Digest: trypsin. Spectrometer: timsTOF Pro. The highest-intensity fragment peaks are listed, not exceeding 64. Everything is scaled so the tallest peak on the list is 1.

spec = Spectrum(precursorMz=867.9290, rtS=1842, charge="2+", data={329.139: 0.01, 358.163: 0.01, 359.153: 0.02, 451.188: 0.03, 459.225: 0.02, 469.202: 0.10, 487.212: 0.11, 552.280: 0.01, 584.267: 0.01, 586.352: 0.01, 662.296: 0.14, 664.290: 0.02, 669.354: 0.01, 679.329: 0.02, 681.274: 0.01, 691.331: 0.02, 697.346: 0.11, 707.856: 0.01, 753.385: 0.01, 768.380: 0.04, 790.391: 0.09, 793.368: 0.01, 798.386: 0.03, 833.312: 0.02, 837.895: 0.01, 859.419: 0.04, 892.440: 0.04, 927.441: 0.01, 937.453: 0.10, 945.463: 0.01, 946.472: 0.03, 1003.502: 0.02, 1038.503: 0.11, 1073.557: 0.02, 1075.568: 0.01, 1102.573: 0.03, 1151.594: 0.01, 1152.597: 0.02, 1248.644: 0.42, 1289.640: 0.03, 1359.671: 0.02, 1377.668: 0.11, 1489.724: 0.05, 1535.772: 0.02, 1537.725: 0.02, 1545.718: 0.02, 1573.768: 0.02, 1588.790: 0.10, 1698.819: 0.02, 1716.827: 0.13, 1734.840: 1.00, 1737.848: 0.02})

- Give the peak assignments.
  662.296 = y6; 790.391 = y7 +K; 937.453 = y8 +F; 1038.503 = y9 +T; 1151.594 = y10 +I; 1248.644 = y11 +P; 1377.668 = y12 +E; 1535.772 = y14 +GT; 768.380 = y14++; 487.212 = b5; 584.267 = b6 +P; 697.346 = b7 +I; 798.386 = b8 +T; 945.463 = b9 +F; 1073.557 = b10 +K; 1489.724 = b14; 1588.790 = b15 +V; 1359.671 = y12-H2O; 469.202 = b5-H2O; 679.329 = b7-H2O; 927.441 = b9-H2O; 1152.597 = b11-H2O; 669.354 = a7; 859.419 = parent-NH3++; 1734.840 = parent

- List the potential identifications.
  AQGTEPITFKPGMMVQ, 99%

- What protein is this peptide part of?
  Cytochrome c oxidase polypeptide V (PDIGIT_LOCUS4177, A0A9W4U897), residues 161 to 176.

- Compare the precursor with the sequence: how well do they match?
  -2.7 ppm, based on a calculated m/z of 867.9313.

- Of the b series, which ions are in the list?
  b5, b6, b7, b8, b9, b10, b14 and b15.

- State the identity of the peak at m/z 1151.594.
  m/z: 1151.594 | Ion: y10 | Description: the last 10 residues (ITFKPGMMVQ), charge 1+